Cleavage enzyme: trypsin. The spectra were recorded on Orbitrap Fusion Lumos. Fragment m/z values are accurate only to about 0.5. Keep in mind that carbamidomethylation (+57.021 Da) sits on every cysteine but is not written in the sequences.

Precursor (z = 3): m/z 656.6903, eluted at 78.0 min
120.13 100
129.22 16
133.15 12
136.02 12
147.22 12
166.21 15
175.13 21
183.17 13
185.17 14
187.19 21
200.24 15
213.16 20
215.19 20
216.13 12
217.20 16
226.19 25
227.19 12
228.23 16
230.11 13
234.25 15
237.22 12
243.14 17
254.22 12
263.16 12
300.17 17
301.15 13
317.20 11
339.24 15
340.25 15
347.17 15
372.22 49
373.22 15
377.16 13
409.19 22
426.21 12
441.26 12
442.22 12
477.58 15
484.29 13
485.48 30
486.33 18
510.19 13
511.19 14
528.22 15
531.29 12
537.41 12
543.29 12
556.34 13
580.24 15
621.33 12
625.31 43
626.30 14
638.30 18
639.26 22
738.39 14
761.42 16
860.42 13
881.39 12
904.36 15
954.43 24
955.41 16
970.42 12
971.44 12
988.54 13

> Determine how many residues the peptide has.
Its length is 17 residues.

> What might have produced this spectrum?
QHFDPQQVQVSTLLSIK
P(correct): 98%

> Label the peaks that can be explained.
| m/z | ion |
|---|---|
| 147.22 | y1 |
| 347.17 | y3 |
| 761.42 | y7 |
| 860.42 | y8 |
| 988.54 | y9 |
| 528.22 | b4 |
| 625.31 | b5 |
| 377.16 | b6^2+ |
| 881.39 | b7 |
| 441.26 | b7^2+ |
| 243.14 | y2-17 |
| 556.34 | y5-17 |
| 510.19 | b4-18 |
| 511.19 | b4-17 |
| 120.13 | imm(F) |
| 626.30 | b5 13C |

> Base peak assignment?
The peak at m/z 120.13 is assigned to imm(F), which represents the immonium ion of phenylalanine.

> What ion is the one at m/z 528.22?
m/z 528.22 is labelled b4, which refers to the first 4 residues (QHFD), charge 1+.

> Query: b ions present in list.
b4, b5, b6 and b7.

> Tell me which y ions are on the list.
y1, y3, y7, y8 and y9.